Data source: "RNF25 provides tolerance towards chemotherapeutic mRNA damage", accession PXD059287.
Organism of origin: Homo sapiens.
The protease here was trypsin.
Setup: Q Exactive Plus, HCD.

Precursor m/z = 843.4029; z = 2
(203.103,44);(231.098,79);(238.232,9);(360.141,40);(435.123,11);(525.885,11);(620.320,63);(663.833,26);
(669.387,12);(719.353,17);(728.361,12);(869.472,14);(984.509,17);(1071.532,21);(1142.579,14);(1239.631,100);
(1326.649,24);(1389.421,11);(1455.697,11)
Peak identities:
ion	m/z
y8	869.472
y9 +D	984.509
y10 +S	1071.532
y11 +A	1142.579
y12 +P	1239.631
y12^2+	620.320
y13 +S	1326.649
y13^2+	663.833
y14 +E	1455.697
y14^2+	728.361
b2 +TE	231.098
b3 +E	360.141
y14-H2O^2+	719.353
a2	203.103
Peptide candidates: {"TEESPASDEAGEK[Label:2H(4)]EAK[Label:2H(4)]": 0.90}
Modifications: a SILAC label on K13 and a SILAC label on K16
Molecular formula: C67H100[2H]8N18O32
Explained intensity: 90%
Backbone bonds with an ion: 7 of 15
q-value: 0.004
Measured neutral mass: 1684.791 Da
Order not shown by the fragments: T1-E2, E9-K16